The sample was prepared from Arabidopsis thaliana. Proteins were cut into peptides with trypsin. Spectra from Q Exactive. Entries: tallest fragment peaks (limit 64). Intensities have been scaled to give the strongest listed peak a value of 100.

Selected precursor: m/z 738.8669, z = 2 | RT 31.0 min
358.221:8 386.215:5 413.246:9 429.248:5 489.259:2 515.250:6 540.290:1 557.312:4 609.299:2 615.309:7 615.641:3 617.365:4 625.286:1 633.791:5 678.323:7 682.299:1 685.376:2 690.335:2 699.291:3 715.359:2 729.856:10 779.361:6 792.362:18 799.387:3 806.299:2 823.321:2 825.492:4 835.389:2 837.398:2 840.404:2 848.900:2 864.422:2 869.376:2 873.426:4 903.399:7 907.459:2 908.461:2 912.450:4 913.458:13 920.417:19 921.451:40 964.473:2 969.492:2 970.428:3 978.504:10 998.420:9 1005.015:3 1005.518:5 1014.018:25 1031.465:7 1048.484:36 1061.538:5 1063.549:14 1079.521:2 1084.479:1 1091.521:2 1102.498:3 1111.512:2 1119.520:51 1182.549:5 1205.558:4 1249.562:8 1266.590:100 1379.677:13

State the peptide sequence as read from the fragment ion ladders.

The precursor has m/z 738.8669 and charge 2+, which gives a neutral mass of 1475.719 Da.

y series, read from the C-terminus, starting from water plus a proton (19.018):
y? 386.215: +367.197 = a gap of unknown composition
y? 515.250: +129.035 = E
y? 678.323: +163.073 = Y
y? 792.362: +114.039 = N
y? 920.417: +128.055 = Q
y? 1048.484: +128.067 = Q
y? 1119.520: +71.036 = A
y? 1266.590: +147.070 = F
y? 1379.677: +113.087 = L/I
The gap from the last y ion to the whole peptide (MH+) is 97.05, which corresponds to P

b series, N-terminal end first, starting from the mass of a proton (1.007):
b? 429.248: +428.241 = a gap of unknown composition
b? 557.312: +128.064 = Q
b? 685.376: +128.064 = Q
b? 1091.521: +406.145 = a gap of unknown composition
b? 1205.558: +114.037 = N
Remaining mass between the last b ion and MH+ - H2O: 253.16 = a gap that may be P + R (this step gives no order)

Together the steps give PLFAQQNYEN(253.16 Da), with each open stretch written as its mass. L stands for leucine or isoleucine, which have the same mass.

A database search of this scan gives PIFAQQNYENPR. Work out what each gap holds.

PR accounts for the 253.16 gap (calc. 253.154).
The peptide's calculated mass is 1475.716 Da.

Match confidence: 99%
Explained peaks:
* 386.215 = y3
* 429.248 = b4
* 515.250 = y4
* 540.290 = b5-NH3
* 557.312 = b5
* 625.286 = y10-NH3^2
* 633.791 = y10^2
* 678.323 = y5
* 685.376 = b6
* 690.335 = y11^2
* 729.856 = parent-H2O^2
* 792.362 = y6
* 903.399 = y7-NH3
* 920.417 = y7
* 1031.465 = y8-NH3
* 1048.484 = y8
* 1091.521 = b9
* 1102.498 = y9-NH3
* 1119.520 = y9
* 1205.558 = b10
* 1249.562 = y10-NH3
* 1266.590 = y10
* 1379.677 = y11